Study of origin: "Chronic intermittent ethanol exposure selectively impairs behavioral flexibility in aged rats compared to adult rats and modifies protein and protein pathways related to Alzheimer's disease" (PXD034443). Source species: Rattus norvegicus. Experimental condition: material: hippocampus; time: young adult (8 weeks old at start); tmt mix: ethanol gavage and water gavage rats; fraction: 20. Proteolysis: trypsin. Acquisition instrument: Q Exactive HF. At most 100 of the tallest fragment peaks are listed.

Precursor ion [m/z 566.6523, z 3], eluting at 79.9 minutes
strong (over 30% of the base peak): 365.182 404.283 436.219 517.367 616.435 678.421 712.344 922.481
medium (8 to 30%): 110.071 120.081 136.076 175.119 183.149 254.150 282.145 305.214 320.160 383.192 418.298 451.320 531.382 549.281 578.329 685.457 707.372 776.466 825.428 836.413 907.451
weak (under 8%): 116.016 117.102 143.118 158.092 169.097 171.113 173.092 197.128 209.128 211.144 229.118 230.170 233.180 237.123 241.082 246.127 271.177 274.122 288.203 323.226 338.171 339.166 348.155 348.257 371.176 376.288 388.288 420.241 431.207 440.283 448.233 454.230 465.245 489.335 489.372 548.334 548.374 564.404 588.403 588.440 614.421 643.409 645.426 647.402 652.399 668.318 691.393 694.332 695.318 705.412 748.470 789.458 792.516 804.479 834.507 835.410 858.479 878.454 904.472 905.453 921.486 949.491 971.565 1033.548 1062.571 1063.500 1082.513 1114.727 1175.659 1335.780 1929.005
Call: (tmtpro)-VLVC(cam)PIYTC(cam)LR (confidence 99%)
Modifications: a TMTpro tag on the N-terminus, carbamidomethylation on C4 and carbamidomethylation on C9
Calculated mass: 1696.9329 Da
Cleavages seen: 10 of 10
Source protein: Cap binding complex dependent translation initiation factor (Ctif, D3ZD47)
Organism: Rattus norvegicus
Neutral mass: 1696.935 Da
Assignments:
- Y immonium, 136.076
- y1-NH3, 158.092
- y1, 175.119
- internal-PI-CO, 183.149
- internal-PI, 211.144
- internal-C(cam)L-CO, 246.127
- y2-NH3, 271.177
- internal-C(cam)L, 274.122
- y2, 288.203
- whole tag, 305.214
- internal-C(cam)PI, 371.176
- a1, 376.288
- b1, 404.283
- y3-NH3, 431.207
- y3, 448.233
- a2, 489.372
- b2, 517.367
- y4, 549.281
- a3, 588.440
- b3, 616.435
- y5-H2O, 694.332
- y5-NH3, 695.318
- y5, 712.344
- a4, 748.470
- b4, 776.466
- y6, 825.428
- y7-H2O, 904.472
- y7-NH3, 905.453
- y7, 922.481
- y8, 1082.513